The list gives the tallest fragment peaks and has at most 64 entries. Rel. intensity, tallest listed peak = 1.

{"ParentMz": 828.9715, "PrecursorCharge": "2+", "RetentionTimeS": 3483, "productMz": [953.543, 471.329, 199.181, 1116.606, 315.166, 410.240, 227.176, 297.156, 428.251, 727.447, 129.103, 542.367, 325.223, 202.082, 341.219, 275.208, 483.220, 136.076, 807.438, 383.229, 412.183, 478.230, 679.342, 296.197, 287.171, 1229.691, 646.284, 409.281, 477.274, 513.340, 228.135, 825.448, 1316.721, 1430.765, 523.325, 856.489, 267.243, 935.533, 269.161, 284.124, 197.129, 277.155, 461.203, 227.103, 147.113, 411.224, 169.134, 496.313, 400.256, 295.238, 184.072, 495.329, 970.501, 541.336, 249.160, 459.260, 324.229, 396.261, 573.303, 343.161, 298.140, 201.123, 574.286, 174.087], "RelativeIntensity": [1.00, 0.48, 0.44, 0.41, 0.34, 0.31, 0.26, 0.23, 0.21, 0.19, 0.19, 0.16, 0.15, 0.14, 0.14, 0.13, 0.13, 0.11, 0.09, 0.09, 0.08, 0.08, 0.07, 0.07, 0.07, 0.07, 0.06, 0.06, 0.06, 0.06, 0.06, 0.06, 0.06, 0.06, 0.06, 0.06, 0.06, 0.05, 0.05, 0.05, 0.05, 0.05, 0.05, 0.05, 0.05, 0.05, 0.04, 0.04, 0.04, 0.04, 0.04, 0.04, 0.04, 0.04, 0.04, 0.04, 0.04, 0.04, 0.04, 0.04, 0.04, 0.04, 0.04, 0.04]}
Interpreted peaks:
mz,ion
147.113,y1 +K
275.208,y2 +K
471.329,y4 +PV
542.367,y5 +A
727.447,y7 +GQ
856.489,y8 +E
953.543,y9 +P
477.274,y9++
1116.606,y10 +Y
1229.691,y11 +L
1316.721,y12 +S
1430.765,y13 +N
227.176,b2 +LI
341.219,b3 +N
428.251,b4 +S
541.336,b5 +L
129.103,y1-H2O
935.533,y9-H2O
410.240,b4-H2O
411.224,b4-NH3
523.325,b5-H2O
199.181,a2
400.256,a4
513.340,a5
169.134,int(PV-CO)
174.087,int(NS-CO)
184.072,int(NS-H2O)
197.129,int(PV)
201.123,int(SL)
202.082,int(NS)
227.103,int(PE)
228.135,int(IN)
249.160,int(LY-CO)
277.155,int(LY)
284.124,int(PEG)
297.156,int(QAP)
315.166,int(INS)
325.223,int(PVK)
396.261,int(APVK)
412.183,int(PEGQ)
478.230,int(NSLY)
483.220,int(PEGQA)
136.076,immonium Y
Putative peptide: LINSLYPEGQAPVKK 99%
Modifications: none
Molecular formula: C76H125N19O22
Calculated monoisotopic mass: 1655.9247 Da
Precursor error: +2.3 ppm
Bonds covered: 11 of 14
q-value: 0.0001
From protein: Transgelin-2 (Tagln2, Q9WVA4)
Order not shown by the fragments: G9-Q10, P12-V13

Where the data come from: Biological source: Mus musculus. AT2 cells isolated, proteins extracted by MPLEx, reduced, alkylated, trypsin digested, C18 desalted; nanoLC (70 cm C18) on Q Exactive HF-X, data-dependent HCD, label-free. Sample details: strain: C57BL/6J; material: isolated lung alveolar type 2 cells; genotype: Sftpc I73T knock-in (I73T/CreERT). Proteolysis: trypsin. The data were collected using HCD fragmentation.